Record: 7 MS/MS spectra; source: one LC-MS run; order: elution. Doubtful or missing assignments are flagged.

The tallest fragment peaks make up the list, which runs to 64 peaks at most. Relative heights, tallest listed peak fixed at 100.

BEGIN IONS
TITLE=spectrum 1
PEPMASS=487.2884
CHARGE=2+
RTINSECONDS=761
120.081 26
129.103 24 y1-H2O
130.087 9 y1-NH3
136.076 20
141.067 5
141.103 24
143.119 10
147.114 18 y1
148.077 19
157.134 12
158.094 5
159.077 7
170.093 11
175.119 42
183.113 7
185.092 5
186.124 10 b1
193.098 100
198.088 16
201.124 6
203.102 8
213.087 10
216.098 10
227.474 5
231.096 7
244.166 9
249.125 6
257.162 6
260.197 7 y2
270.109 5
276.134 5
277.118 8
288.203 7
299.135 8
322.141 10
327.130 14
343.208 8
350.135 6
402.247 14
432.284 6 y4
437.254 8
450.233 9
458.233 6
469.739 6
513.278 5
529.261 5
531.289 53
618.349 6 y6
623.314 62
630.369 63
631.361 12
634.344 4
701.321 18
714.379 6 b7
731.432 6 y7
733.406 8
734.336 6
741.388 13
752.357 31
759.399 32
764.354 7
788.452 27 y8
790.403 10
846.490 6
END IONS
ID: [+57.0215]-KGLADTALK 35%; K[+57.0215]GLADTALK 5%
These differ only in where the modification sits.
Observed mass: 972.562 Da

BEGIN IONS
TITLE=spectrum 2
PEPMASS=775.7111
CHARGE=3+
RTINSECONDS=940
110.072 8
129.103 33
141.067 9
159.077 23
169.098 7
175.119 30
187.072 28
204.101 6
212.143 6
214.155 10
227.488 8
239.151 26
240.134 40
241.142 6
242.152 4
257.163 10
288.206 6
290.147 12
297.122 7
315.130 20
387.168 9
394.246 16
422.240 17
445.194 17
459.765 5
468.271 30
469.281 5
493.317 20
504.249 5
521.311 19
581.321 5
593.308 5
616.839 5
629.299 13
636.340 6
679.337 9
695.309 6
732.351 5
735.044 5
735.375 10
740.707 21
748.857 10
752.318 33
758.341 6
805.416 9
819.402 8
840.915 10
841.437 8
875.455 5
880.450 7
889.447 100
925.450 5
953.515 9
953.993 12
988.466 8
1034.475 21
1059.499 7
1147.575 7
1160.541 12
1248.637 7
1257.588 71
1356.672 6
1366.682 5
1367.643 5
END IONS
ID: no confident match
Observed mass: 2324.111 Da

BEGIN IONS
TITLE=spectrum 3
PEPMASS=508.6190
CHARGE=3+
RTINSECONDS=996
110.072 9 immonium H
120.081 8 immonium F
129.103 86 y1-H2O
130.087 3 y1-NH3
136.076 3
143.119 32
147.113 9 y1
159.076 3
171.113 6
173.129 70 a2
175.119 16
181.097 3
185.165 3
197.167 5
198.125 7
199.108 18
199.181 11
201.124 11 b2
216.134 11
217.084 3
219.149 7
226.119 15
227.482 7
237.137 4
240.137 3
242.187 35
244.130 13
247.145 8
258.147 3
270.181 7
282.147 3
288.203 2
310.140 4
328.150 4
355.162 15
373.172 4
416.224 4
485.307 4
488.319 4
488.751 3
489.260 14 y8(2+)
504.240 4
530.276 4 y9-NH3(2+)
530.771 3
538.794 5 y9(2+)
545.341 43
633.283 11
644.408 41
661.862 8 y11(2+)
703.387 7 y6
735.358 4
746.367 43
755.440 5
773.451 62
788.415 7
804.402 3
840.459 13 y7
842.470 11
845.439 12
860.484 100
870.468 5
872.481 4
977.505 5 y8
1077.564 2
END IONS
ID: SIFVVHHDLQTVK selected as M+1 80%
Observed mass: 1522.835 Da (M+1 peak)

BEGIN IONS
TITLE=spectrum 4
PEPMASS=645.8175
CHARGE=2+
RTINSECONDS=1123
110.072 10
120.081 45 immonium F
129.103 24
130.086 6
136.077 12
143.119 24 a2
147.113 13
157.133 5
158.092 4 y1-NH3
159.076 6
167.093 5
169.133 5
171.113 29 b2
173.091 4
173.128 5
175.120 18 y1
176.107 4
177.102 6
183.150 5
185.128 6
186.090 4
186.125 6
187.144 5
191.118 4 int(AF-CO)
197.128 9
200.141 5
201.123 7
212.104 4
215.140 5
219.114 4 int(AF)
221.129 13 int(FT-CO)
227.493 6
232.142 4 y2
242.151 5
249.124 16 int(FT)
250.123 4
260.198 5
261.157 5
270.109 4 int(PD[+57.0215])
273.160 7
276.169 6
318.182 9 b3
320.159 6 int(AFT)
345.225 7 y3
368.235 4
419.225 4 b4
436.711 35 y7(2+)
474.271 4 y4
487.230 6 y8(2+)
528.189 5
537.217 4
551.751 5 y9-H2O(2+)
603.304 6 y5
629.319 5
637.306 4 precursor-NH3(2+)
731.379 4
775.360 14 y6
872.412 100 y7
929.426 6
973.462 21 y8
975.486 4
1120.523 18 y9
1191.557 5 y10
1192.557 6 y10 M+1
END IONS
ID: VAFTPD[+57.0215]EEIGR 70%
Observed mass: 1289.620 Da

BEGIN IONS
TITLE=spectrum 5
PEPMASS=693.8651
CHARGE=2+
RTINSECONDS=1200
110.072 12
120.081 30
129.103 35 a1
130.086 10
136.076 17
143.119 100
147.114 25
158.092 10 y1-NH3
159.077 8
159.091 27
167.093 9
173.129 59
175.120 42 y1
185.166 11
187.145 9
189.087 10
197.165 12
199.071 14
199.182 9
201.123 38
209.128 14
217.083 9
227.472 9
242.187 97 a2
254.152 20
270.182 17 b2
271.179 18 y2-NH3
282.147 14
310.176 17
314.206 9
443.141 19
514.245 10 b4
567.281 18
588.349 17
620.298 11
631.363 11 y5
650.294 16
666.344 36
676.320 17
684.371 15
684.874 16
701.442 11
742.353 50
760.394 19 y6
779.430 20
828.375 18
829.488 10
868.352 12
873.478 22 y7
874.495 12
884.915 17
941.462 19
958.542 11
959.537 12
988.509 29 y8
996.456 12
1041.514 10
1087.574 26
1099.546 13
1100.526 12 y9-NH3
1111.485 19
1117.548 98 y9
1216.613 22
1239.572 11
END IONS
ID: [+43.0058]-LLEDLENTQLR 60%
Observed mass: 1385.716 Da

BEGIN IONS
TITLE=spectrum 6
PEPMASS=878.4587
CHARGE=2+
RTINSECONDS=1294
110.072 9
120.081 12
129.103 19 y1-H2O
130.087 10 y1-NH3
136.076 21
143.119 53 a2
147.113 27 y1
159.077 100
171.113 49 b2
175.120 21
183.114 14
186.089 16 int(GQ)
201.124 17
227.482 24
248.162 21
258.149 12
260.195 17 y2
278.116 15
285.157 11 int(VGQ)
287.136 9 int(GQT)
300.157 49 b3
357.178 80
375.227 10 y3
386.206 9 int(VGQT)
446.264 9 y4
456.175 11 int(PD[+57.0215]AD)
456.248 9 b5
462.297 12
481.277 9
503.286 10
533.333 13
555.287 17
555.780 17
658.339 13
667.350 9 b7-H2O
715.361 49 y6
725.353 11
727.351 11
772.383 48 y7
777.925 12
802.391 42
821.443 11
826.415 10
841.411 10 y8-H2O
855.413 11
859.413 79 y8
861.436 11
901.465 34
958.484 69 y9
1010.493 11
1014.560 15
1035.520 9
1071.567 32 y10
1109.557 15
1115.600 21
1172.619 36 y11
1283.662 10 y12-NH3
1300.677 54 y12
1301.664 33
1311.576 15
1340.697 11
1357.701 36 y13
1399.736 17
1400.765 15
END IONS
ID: GLEVGQTIVSGPD[+57.0215]ADIK 60%; GLEVGQTIVSGPDAD[+57.0215]IK 10%
These differ only in where the modification sits.
Observed mass: 1754.903 Da

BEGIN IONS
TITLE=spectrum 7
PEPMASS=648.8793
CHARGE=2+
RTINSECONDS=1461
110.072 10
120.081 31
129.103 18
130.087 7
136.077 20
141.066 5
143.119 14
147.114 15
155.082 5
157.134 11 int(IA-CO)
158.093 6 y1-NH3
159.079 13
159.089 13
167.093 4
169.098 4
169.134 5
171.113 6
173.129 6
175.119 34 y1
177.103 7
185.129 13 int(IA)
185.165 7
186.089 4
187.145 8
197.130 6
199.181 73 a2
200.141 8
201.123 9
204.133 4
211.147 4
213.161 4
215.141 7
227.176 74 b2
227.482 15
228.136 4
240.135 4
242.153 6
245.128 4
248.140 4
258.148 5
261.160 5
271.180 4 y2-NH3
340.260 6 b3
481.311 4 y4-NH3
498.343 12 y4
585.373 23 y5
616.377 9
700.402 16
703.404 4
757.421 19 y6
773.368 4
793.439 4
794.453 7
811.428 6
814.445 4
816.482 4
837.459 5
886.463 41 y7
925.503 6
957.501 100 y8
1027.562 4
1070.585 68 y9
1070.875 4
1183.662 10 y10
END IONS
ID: ILIAED[+57.0215]SPLLR 50%; ILIAE[+57.0215]DSPLLR 20%
These differ only in where the modification sits.
Observed mass: 1295.744 Da

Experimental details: Protein cleavage by trypsin. Which instrument and fragmentation? Q Exactive HF and HCD.